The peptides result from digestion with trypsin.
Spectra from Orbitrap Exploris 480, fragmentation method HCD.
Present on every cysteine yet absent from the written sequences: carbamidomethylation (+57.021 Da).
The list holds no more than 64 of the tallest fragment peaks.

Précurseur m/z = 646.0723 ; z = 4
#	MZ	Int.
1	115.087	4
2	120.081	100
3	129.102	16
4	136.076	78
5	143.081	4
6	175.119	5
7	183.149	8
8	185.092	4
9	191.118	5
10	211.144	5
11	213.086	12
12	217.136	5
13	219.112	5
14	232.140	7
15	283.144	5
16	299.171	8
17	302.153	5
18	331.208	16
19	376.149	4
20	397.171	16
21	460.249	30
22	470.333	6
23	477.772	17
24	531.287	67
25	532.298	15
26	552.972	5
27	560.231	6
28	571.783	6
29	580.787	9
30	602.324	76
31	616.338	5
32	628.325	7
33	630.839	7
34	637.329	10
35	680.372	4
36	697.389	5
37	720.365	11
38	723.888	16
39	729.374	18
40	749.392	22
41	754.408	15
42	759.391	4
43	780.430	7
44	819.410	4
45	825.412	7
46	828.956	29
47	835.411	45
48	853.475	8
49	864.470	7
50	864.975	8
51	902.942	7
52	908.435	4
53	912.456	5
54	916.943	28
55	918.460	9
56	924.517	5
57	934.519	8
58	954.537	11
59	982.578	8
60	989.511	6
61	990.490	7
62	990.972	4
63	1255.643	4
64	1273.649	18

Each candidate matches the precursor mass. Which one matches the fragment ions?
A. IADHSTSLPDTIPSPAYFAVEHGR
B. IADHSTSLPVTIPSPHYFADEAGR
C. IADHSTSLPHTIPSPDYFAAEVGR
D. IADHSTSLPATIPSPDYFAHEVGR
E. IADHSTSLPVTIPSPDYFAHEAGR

Answer: C
Compare the matched b and y ions: 4 for A, 4 for B, 16 for C, 6 for D and 4 for E.

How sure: near certain
Annotated peaks: internal AA-28 at 115.087, Imm-F at 120.081, Imm-Y at 136.076, internal AA at 143.081, y1 at 175.119, internal LP-28 at 183.149, internal PS at 185.092, internal LP at 211.144, internal PD at 213.086, b4^2 at 219.112, y2 at 232.140, y3 at 331.208, internal PDY at 376.149, internal PSPD at 397.171, y4 at 460.249, y5 at 531.287, internal PSPDY at 560.231, b11-18^2 at 571.783, b11^2 at 580.787, y6 at 602.324, b12-18^2 at 628.325, b12^2 at 637.329, b14-18^2 at 720.365, b14^2 at 729.374, y7 at 749.392, b8 at 825.412, b16^2 at 835.411, y8 at 912.456, b17^2 at 916.943, b12-18 at 1255.643, b12 at 1273.649
Further peaks fit a co-eluting peptide: IGQIVDAGVAPLSVGGDHSISHPILK, 4+, precursor 645.86. Ions: b3 at 299.171, y4 at 470.333, b7 at 697.389, b8 at 754.408, b9 at 853.475, b10 at 924.517